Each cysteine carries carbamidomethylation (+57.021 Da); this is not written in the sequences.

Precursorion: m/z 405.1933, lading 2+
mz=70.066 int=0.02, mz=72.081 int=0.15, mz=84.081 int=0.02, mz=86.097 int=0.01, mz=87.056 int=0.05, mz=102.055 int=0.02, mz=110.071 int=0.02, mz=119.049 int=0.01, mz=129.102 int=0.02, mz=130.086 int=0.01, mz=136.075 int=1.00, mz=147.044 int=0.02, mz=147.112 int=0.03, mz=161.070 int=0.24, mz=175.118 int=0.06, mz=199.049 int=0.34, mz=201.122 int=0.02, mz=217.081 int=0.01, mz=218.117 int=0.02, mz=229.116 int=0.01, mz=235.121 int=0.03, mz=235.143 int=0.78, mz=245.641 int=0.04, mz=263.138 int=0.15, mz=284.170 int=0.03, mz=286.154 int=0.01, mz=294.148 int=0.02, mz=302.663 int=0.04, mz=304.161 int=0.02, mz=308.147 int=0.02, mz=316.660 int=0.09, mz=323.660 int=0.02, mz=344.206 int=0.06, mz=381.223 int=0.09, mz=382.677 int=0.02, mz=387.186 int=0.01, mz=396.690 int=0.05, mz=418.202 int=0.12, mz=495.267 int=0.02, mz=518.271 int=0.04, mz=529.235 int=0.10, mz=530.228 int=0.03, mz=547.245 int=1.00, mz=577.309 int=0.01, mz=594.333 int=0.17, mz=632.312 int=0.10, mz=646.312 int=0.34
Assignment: YVADGER (more likely than not, 75%) / something unlisted (less likely, 25%)
Neutral mass: 808.372 Da
Peak identities: 72.081 V immonium, 102.055 E immonium, 136.075 Y immonium, 175.118 y1, 235.143 a2, 263.138 b2, 304.161 y2, 323.660 y6^2, 529.235 y5-18, 547.245 y5, 646.312 y6

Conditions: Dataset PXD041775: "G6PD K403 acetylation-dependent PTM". The sample analysed here came from Homo sapiens. The peptides come from proteins digested with trypsin. Fragmentation was carried out by HCD, with Q Exactive as the instrument.